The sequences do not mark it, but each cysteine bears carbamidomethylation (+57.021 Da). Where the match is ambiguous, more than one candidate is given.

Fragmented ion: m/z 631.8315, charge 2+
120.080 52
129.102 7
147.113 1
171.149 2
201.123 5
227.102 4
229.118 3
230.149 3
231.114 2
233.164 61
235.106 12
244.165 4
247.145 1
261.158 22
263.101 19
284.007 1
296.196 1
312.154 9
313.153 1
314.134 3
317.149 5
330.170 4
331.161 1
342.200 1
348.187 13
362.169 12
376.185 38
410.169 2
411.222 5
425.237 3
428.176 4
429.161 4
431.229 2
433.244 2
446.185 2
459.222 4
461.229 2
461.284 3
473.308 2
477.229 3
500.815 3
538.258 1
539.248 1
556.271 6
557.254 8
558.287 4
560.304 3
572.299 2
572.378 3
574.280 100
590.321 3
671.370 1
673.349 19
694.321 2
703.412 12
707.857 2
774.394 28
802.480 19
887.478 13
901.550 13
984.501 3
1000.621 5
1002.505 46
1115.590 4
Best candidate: FLDLTVPESNK
Confidence: 99%
Competing matches: -
Elemental formula: C57H91N13O19; Explained intensity: 73%; Bond coverage: 10 of 10; Protein: Claudin-20 (CLDN20, P56880); Protein positions: 147-157; Neutral mass: 1261.648 Da
Fragment assignments:
immonium F 120.080
y(1)-H2O 129.102
y(1) 147.113
TV internal 201.123
PE internal 227.102
LD internal 229.118
a(2) 233.164
b(2) 261.158
PES internal 314.134
y(3)-NH3 331.161
LDL internal 342.200
y(3) 348.187
b(3) 376.185
PESN internal 428.176
y(4)-H2O 459.222
y(4) 477.229
y(5)-H2O 556.271
y(5)-NH3 557.254
b(5)-H2O 572.299
y(5) 574.280
b(5) 590.321
b(6)-H2O 671.370
y(6) 673.349
y(7) 774.394
y(8) 887.478
b(9)-H2O 984.501
b(9) 1002.505
y(10) 1115.590

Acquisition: The material is from Homo sapiens. The fragments were produced by HCD.